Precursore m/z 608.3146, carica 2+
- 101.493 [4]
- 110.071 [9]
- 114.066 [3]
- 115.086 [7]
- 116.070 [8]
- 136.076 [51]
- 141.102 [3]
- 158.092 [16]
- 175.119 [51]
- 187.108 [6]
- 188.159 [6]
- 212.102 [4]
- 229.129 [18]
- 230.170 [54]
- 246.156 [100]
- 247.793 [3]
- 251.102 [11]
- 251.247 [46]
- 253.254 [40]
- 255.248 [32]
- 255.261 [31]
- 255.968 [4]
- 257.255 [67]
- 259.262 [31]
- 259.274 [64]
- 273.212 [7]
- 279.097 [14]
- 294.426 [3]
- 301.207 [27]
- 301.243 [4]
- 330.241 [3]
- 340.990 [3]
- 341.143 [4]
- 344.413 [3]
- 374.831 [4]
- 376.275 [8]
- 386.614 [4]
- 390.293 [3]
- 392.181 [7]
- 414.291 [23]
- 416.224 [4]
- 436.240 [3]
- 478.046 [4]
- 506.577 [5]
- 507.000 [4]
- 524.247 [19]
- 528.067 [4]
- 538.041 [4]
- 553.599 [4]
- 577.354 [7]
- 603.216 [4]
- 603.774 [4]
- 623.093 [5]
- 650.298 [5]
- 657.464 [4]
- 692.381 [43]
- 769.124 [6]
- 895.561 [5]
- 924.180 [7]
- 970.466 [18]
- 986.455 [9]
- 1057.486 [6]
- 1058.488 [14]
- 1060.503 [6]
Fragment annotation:
y1 175.119
y2 246.156
y4 524.247
b1 301.207
b2 414.291
b3 577.354
b4 692.381
b6 970.466
y1-NH3 158.092
y2-NH3 229.129
a1 273.212
internal-LYD 392.181
Imm-Y 136.076
tag ion 230.170
Sequence: (tmt)-ALYDYDAR (firm, 98%)
PTMs: a TMT 6/10/11-plex tag on the N-terminus
Molecular formula: C52[13C]4H83N12[15N]O17
Explained intensity: 45%
Precursor neutral mass: 1214.615 Da
Order not fixed by the main ion series: Y5-D6

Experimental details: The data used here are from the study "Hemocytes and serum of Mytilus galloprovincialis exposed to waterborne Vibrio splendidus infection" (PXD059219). Sample species: Mytilus galloprovincialis. Conditions of this sample: run type: fraction series; material: hemocytes; tmt mix: 5 control and 5 Vibrio splendidus infected pools; fraction: high pH fraction 3. Digestion: trypsin. MS/MS acquired on LTQ Orbitrap Elite.